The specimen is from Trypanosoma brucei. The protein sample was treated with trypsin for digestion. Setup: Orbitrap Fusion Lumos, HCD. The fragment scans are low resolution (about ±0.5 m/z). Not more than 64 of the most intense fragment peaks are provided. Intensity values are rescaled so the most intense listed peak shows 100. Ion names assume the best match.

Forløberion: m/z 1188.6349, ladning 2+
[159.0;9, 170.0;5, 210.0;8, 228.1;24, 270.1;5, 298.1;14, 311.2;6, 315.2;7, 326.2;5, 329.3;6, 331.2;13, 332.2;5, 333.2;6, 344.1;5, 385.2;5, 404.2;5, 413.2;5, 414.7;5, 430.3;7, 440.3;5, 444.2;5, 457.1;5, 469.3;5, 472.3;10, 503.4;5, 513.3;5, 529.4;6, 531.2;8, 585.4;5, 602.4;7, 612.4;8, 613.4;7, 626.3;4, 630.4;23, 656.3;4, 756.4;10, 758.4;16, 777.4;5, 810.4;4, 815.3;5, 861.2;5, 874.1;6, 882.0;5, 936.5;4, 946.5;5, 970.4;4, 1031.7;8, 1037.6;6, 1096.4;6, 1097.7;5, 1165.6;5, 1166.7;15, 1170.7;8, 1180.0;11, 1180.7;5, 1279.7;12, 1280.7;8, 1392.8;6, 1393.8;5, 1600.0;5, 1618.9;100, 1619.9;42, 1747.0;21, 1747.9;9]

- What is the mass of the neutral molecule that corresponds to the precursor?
  Subtract 1.00728 from the m/z and multiply the result by 2: 2375.255 Da.

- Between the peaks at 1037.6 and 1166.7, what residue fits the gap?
  Observed difference: 129.1. Matching residue: glutamate (E). Residue mass: 129.0.

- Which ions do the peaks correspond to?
  777.4 -> y8; 1037.6 -> y10 +FL; 1166.7 -> y11 +E; 1279.7 -> y12 +L; 1392.8 -> y13 +I; 1618.9 -> y15 +PE; 1747.0 -> y16 +K; 874.1 -> y16^2+; 1031.7 -> y19^2+ +DTV; 315.2 -> b2 +WK; 430.3 -> b3 +D; 531.2 -> b4 +T; 630.4 -> b5 +V; 758.4 -> b6 +K; 1097.7 -> b9 +PEI; 1600.0 -> b13; 385.2 -> y4-NH3; 472.3 -> y5-NH3; 298.1 -> b2-NH3; 413.2 -> b3-NH3; 513.3 -> b4-H2O; 612.4 -> b5-H2O; 503.4 -> a4; 602.4 -> a5; 1280.7 -> y12 iso1; 1393.8 -> y13 iso1; 1619.9 -> y15 iso1; 1747.9 -> y16 iso1

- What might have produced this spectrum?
  WKDTVKPEILEFLNSSSVAGR
Conf.: secure
Next best: none found

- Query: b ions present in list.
  b2, b3, b4, b5, b6, b9 and b13.

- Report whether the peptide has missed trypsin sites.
  After K2; 1 in total.